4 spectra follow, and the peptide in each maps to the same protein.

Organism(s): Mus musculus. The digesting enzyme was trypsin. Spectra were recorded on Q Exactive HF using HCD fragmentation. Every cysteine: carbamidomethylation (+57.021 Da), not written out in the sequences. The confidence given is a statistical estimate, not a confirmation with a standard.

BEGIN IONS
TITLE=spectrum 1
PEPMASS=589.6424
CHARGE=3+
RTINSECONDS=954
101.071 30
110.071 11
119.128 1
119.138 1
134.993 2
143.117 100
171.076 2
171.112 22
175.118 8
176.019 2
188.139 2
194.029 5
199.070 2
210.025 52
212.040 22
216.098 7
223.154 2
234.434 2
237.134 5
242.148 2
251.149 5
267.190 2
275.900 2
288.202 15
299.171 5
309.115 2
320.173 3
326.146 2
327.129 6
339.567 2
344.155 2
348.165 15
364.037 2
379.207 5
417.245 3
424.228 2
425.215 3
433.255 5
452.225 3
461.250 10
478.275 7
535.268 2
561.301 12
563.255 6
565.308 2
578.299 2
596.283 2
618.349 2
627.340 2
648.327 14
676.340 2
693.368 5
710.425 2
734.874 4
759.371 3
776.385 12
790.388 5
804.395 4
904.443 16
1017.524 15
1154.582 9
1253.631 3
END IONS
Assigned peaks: imm. Q 101.07; imm. H 110.07; a(2) 143.12; b(2) 171.11; y(1) 175.12; internal-QS 216.10; internal-HL-28 223.15; internal-VH 237.13; internal-IQ 242.15; internal-HL 251.15; y(2) 288.20; b(3) 299.17; internal-QSQ-18 326.15; internal-QSQ 344.16; internal-HLQ 379.21; y(3) 417.25; internal-SQVH 452.23; internal-QVHL 478.28; y(5) 561.30; y(11)^2 627.34; y(6) 648.33; y(13)^2 734.87; y(7)-17 759.37; y(7) 776.39; y(14)-17^2 790.39; y(8) 904.44; y(9) 1017.52; y(10) 1154.58
Best candidate: GIQSQVHLQQSGSELR, near certain

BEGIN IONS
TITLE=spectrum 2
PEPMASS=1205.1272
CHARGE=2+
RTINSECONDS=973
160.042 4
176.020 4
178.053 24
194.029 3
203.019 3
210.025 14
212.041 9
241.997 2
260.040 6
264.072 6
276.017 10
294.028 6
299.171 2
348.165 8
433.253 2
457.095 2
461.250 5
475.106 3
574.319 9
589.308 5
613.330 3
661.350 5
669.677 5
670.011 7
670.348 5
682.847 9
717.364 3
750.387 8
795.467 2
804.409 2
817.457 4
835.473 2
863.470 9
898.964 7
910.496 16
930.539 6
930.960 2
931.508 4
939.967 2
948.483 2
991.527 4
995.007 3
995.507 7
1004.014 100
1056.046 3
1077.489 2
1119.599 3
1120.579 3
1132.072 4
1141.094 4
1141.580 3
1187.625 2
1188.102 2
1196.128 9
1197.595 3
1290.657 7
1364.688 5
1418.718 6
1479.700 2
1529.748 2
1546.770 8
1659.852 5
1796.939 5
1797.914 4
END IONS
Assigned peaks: b(3) 299.17; y(6) 574.32; b(6) 613.33; y(7) 661.35; b(7) 750.39; y(8) 817.46; a(8) 835.47; b(8) 863.47; y(17)^2 898.96; y(9) 930.54; y(18)^2 948.48; b(9) 991.53; b(19)^2 995.51; y(19)-17^2 1004.01; y(20)^2 1056.05; b(10) 1119.60; b(22)^2 1132.07; prec-18^2 1196.13; y(13) 1290.66; y(14) 1418.72; b(14) 1479.70; y(15)-17 1529.75; y(15) 1546.77; y(16) 1659.85; y(17) 1796.94
Best candidate: GIQSQVHLQQSGSELRSPGSSVK, near certain

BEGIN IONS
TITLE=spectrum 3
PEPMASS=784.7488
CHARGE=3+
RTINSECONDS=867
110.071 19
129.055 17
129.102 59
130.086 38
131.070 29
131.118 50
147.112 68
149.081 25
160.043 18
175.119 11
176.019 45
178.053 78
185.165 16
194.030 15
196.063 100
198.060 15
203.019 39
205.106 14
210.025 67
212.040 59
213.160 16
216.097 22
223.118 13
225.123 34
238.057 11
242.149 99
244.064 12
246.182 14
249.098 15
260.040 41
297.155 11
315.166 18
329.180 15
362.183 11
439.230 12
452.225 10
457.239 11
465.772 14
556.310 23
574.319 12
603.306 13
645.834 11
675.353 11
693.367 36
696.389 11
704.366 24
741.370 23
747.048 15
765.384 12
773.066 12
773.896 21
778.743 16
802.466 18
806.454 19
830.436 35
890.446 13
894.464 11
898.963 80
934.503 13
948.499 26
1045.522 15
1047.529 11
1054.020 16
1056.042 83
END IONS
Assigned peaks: imm. H 110.07; y(1)-18 129.10; y(1)-17 130.09; y(1) 147.11; internal-QS 216.10; b(2)-17 225.12; b(2) 242.15; y(2) 246.18; internal-SQV-18 297.16; internal-SQV 315.17; b(3) 329.18; b(4)-18 439.23; internal-SQVH 452.23; b(4) 457.24; y(9)^2 465.77; b(5) 556.31; y(6) 574.32; y(13)^2 645.83; b(6)-18 675.35; b(6) 693.37; y(20)^3 704.37; y(21)^3 747.05; y(15)-17^2 765.38; y(15)^2 773.90; prec-18^3 778.74; b(7) 806.45; y(16)^2 830.44; y(17)-17^2 890.45; y(17)^2 898.96; b(8) 934.50; y(18)^2 948.50; y(20)-17^2 1047.53; b(20)^2 1054.02; y(20)^2 1056.04
Best candidate: IQSQVHLQQSGSELRSPGSSVK, near certain

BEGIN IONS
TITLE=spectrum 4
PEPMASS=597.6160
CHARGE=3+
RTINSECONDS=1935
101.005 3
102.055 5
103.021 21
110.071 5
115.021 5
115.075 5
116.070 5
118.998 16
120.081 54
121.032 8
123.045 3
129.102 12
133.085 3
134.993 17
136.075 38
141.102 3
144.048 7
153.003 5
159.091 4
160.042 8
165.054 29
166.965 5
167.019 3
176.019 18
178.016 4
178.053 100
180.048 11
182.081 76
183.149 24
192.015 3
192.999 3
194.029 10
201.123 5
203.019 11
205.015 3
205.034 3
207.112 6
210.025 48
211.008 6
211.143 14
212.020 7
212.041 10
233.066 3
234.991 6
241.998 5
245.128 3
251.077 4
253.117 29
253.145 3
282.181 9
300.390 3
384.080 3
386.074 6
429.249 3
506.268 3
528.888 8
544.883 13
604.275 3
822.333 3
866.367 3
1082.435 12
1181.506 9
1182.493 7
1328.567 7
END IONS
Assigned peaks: imm. E 102.06; imm. F 120.08; imm. Y 136.08; y(1) 182.08; b(2) 201.12; b(4)^2 245.13; y(2) 253.12; internal-PIA 282.18; internal-FPIA 429.25; b(5) 604.28; b(7) 866.37; b(9) 1082.44; b(10) 1181.51; b(11) 1328.57
Best candidate: LSCKDFDSEVFPIAY, near certain

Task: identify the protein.
Immunoglobulin heavy variable V15-2 (Ighv15-2, A0A0A6YX72).

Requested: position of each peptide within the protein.
GIQSQVHLQQSGSELR (16-31), GIQSQVHLQQSGSELRSPGSSVK (16-38), IQSQVHLQQSGSELRSPGSSVK (17-38), LSCKDFDSEVFPIAY (39-53).

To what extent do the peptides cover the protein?
Covered residues: 38/118 (32%).